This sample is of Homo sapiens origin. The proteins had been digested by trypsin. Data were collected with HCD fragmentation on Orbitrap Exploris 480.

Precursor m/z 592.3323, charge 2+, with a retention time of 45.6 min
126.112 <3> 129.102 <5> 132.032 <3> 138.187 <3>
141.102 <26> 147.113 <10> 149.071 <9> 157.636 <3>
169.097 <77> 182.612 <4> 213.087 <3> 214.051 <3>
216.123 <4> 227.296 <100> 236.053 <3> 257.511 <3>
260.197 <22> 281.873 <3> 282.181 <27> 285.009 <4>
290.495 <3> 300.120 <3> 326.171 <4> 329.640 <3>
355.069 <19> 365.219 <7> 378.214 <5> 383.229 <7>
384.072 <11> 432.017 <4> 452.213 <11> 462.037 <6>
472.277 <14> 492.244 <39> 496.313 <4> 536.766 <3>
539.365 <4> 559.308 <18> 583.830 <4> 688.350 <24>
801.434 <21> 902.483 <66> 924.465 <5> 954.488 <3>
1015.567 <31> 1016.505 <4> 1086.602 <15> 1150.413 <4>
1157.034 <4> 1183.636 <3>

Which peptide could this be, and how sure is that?
PAITLESPDIK [almost certain, 99%]

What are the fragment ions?
147.113 y1 | 260.197 y2 | 472.277 y4 | 559.308 y5 | 688.350 y6 | 801.434 y7 | 902.483 y8 | 1015.567 y9 | 1086.602 y10 | 169.097 b2 | 282.181 b3 | 383.229 b4 | 496.313 b5 | 924.465 b9 | 129.102 y1-H2O | 365.219 b4-H2O | 141.102 a2 | 213.087 PD internal | 300.120 SPD internal | 326.171 PDI internal

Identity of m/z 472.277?
At m/z 472.277 the ion is y4, which denotes the last 4 residues (PDIK), charge 1+.